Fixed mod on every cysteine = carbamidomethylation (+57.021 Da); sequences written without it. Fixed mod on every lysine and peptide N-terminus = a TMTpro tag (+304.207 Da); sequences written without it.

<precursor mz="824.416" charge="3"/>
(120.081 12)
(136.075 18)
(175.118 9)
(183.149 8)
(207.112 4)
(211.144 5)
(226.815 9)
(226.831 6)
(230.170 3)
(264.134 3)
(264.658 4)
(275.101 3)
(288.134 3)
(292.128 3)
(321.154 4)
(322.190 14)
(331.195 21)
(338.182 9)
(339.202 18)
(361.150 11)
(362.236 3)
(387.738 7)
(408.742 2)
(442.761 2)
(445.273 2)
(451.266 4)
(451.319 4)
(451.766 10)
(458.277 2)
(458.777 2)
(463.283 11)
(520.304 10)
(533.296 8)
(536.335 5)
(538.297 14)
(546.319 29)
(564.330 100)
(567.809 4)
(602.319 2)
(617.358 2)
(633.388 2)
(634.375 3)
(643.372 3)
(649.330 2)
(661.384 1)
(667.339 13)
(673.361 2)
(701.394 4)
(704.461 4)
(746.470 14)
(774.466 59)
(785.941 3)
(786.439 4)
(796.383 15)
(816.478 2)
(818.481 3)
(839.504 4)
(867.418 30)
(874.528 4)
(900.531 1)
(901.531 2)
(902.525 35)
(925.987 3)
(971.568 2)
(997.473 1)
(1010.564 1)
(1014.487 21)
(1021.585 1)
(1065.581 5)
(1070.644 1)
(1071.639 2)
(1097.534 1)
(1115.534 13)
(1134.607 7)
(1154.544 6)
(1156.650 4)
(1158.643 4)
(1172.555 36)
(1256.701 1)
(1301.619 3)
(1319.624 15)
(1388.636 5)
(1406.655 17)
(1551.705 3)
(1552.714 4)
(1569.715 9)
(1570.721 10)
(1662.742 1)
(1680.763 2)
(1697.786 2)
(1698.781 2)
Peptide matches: {"GTTPIQYSFGTFAEESLYR": "99%"}
Elemental formula: C107[13C]7H168N24[15N]2O35; Share of listed intensity explained: 76%; Bond coverage: 18 of 18; Protein match: Uncharacterized protein (Bd3355, Q6MI24); Position in protein: 603-621; Taxon: Bdellovibrio bacteriovorus; Precursor neutral mass: 2470.226 Da
Ion assignments:
b3	564.330
b5	774.466
y10	1172.555
b6	902.525
y7	867.418
b3-H2O	546.319
y8	1014.487
int(PIQ)	339.202
immonium Y	136.075
y12	1406.655
y11	1319.624
y6	796.383
y4	538.297
a5	746.470
y9	1115.534
y5	667.339
immonium F	120.081
b2	463.283
y13 iso1	1570.721
y1	175.118
y2	338.182
y13	1569.715
int(PI-CO)	183.149
b8-H2O	1134.607
y10-H2O	1154.544
a3	536.335
int(PI)	211.144
b7	1065.581
y12-H2O	1388.636
y3	451.266
y2-NH3	321.154
a6	874.528
y13-H2O iso1	1552.714
int(QY-CO)	264.134
b1	362.236
int(QY)	292.128
y13-H2O	1551.705
y11-H2O	1301.619
b4-H2O	643.372
b2-H2O	445.273
a4	633.388
y14 iso1	1698.781
y14-NH3	1680.763
y14	1697.786
y5-H2O	649.330
b4	661.384
y9-H2O	1097.534

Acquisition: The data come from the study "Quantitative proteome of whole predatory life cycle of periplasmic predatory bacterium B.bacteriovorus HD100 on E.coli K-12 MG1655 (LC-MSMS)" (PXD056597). Material from Bdellovibrio bacteriovorus HD100 was analysed. Conditions of this sample: strain: HD100 and K-12 MG1655; material: cell pellet; genotype: wild type; medium: Ca/HEPES buffer. The peptides result from digestion with trypsin. Mass spectrometer: Orbitrap Fusion Lumos.